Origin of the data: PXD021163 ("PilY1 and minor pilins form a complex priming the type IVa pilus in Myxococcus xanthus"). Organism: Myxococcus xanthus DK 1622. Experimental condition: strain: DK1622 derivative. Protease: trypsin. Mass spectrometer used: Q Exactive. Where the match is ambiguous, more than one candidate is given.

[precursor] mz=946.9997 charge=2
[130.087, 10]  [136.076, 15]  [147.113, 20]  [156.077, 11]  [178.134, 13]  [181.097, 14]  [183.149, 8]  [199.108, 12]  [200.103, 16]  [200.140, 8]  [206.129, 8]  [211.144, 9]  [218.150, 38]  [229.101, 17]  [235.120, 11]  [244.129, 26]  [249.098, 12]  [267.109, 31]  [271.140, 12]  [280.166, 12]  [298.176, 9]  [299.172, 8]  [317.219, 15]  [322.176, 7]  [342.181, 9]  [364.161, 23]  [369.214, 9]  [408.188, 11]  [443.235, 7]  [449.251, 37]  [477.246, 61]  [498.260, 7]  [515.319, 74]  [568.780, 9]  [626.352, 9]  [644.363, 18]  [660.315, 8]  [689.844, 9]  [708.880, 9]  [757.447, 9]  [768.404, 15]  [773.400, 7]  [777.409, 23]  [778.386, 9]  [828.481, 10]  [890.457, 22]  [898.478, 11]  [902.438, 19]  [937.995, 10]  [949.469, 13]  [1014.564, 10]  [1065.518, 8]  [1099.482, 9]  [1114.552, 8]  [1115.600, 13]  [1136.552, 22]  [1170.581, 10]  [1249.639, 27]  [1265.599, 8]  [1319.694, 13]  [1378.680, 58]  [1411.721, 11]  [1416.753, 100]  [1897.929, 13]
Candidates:
  LPEHPGFTWAIEPTVAK [99%]
Elemental formula: C90H133N21O24; Bond coverage: 14 of 16; Precursor neutral mass: 1891.985 Da; Stretches of unproven order: G6-F7, P13-T14
Fragment annotation: 1416.753 is y13, 515.319 is y5, 477.246 is b4, 1378.680 is b12, 218.150 is y2, 449.251 is a4, 267.109 is int(EH), 1249.639 is b11, 364.161 is int(PEH), 777.409 is y14 2+, 890.457 is y16 2+, 1136.552 is b10, 147.113 is y1, 644.363 is y6, 317.219 is y3, 768.404 is y14-H2O 2+, 181.097 is int(PT-H2O), 1319.694 is y12, 1115.600 is y10, 280.166 is int(PTV-H2O), 199.108 is int(PT), 249.098 is int(EH-H2O), 235.120 is int(HP), 828.481 is y8, 130.087 is y1-NH3, 937.995 is parent-H2O 2+, 1014.564 is y9, 369.214 is int(PTVA), 298.176 is int(PTV), 757.447 is y7, 708.880 is y13 2+, 778.386 is b7, 211.144 is b2, 689.844 is b12 2+, 626.352 is y6-H2O, 568.780 is b10 2+, 660.315 is int(PGFTWA), 200.140 is y2-H2O, 183.149 is a2, 1065.518 is b9, 322.176 is b3-H2O
Further peaks fit a co-eluting peptide: AQAAGVPMITPSSTNPTVTDKGDYIFR (3+, m/z 946.48): 200.103 is b2, 271.140 is b3, 898.478 is y7, 1114.552 is y9, 1411.721 is y12, 1897.929 is y17